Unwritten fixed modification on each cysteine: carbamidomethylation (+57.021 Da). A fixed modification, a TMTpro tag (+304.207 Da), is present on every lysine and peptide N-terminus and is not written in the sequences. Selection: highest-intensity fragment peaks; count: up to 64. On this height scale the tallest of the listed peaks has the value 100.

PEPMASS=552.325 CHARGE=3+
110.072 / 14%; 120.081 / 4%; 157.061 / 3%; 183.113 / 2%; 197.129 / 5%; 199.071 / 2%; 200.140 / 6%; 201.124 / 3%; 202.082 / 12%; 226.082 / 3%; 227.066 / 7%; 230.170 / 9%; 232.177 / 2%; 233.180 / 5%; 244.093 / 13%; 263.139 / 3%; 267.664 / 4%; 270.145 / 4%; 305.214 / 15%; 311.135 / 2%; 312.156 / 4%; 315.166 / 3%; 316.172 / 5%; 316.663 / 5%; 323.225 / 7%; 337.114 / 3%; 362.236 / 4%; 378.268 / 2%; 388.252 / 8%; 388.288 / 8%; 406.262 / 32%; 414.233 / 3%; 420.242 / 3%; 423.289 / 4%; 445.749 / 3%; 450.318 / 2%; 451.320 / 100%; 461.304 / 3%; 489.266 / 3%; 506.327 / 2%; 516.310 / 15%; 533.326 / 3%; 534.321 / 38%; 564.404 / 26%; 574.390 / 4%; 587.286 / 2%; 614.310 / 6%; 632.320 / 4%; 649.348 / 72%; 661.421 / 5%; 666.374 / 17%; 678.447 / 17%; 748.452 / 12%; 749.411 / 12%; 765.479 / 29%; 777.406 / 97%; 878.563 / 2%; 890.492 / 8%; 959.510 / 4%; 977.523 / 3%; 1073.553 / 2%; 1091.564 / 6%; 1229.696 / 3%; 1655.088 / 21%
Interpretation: TQDQISNIK
Probability correct: 99%
PTMs: only the fixed ones | Chemical formula: C59[13C]14H125N15[15N]4O23 | Calculated monoisotopic mass: 1653.9547 Da | Bonds covered: 8 of 8 | Protein match: LIM and SH3 domain protein 1 (LASP1, A0A9F2N3N8) | Residues: 113-121 | Order not shown by the fragments: none
Peaks accounted for:
110.072 / 14% <n/a>; 120.081 / 4% <n/a>; 157.061 / 3% <n/a>; 183.113 / 2% <int(IS-H2O)>; 197.129 / 5% <n/a>; 199.071 / 2% <n/a>; 200.140 / 6% <n/a>; 201.124 / 3% <int(IS)>; 202.082 / 12% <int(SN)>; 226.082 / 3% <n/a>; 227.066 / 7% <n/a>; 230.170 / 9% <n/a>; 232.177 / 2% <n/a>; 233.180 / 5% <n/a>; 244.093 / 13% <int(QD)>; 263.139 / 3% <n/a>; 267.664 / 4% <n/a>; 270.145 / 4% <n/a>; 305.214 / 15% <intact tag>; 311.135 / 2% <n/a>; 312.156 / 4% <n/a>; 315.166 / 3% <int(ISN)>; 316.172 / 5% <n/a>; 316.663 / 5% <n/a>; 323.225 / 7% <n/a>; 337.114 / 3% <n/a>; 362.236 / 4% <n/a>; 378.268 / 2% <a1+>; 388.252 / 8% <n/a>; 388.288 / 8% <n/a>; 406.262 / 32% <b1+>; 414.233 / 3% <n/a>; 420.242 / 3% <n/a>; 423.289 / 4% <n/a>; 445.749 / 3% <n/a>; 450.318 / 2% <n/a>; 451.320 / 100% <y1+>; 461.304 / 3% <n/a>; 489.266 / 3% <n/a>; 506.327 / 2% <a2+>; 516.310 / 15% <b2-H2O+>; 533.326 / 3% <n/a>; 534.321 / 38% <b2+>; 564.404 / 26% <y2+>; 574.390 / 4% <n/a>; 587.286 / 2% <n/a>; 614.310 / 6% <n/a>; 632.320 / 4% <b3-NH3+>; 649.348 / 72% <b3+>; 661.421 / 5% <y3-NH3+>; 666.374 / 17% <n/a>; 678.447 / 17% <y3+>; 748.452 / 12% <y4-NH3+>; 749.411 / 12% <a4+>; 765.479 / 29% <y4+>; 777.406 / 97% <b4+>; 878.563 / 2% <y5+>; 890.492 / 8% <b5+>; 959.510 / 4% <b6-H2O+>; 977.523 / 3% <b6+>; 1073.553 / 2% <b7-H2O+>; 1091.564 / 6% <b7+>; 1229.696 / 3% <n/a>; 1655.088 / 21% <n/a>

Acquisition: Material from Python bivittatus was analysed. Digestion protease: trypsin. MS/MS acquired on Q Exactive HF-X. Multiply charged fragments may be listed at their singly charged m/z, since the data were charge-deconvoluted.